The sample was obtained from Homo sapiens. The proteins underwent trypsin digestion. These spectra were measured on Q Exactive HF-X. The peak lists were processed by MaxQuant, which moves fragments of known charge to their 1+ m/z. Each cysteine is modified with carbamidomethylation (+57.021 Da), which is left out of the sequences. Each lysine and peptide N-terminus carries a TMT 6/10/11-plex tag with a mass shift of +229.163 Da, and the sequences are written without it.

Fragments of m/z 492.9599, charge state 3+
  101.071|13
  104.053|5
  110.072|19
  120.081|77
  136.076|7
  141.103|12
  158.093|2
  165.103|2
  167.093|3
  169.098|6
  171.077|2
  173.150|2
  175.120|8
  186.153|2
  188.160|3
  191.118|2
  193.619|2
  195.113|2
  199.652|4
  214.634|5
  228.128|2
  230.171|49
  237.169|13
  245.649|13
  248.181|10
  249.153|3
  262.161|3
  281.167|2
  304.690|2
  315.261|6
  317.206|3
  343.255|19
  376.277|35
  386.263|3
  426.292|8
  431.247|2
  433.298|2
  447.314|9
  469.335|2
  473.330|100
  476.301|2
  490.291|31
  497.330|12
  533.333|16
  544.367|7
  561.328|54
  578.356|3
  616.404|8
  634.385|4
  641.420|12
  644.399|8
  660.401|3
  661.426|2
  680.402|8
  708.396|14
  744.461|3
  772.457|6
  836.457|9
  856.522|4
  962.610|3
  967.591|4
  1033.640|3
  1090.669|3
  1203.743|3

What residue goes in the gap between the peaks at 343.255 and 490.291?
The gap equals 147.036 and corresponds to methionine (M) with oxidation, which has a residue mass of 147.035.

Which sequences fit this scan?
LM(ox)AFQPAPK
ID confidence: firm

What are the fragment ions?
imm(Q) at 101.071 | imm(M) at 104.053 | imm(F) at 120.081 | internal PA-CO at 141.103 | internal PA at 169.098 | cleaved tag at 230.171 | y2++ at 237.169 | a1 at 315.261 | b1 at 343.255 | y1 at 376.277 | b2-CH4SO at 426.292 | y2 at 473.330 | b2 at 490.291 | b3-CH4SO at 497.330 | a3 at 533.333 | y3 at 544.367 | b3 at 561.328 | y4 at 641.420 | b4-CH4SO at 644.399 | a4 at 680.402 | b4 at 708.396 | b5-CH4SO at 772.457 | b5 at 836.457

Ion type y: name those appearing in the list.
y1, y2, y3 and y4.

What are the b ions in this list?
b1, b2, b3, b4 and b5.

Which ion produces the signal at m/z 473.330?
m/z 473.330, ion y2, the last 2 residues (PK), charge 1+.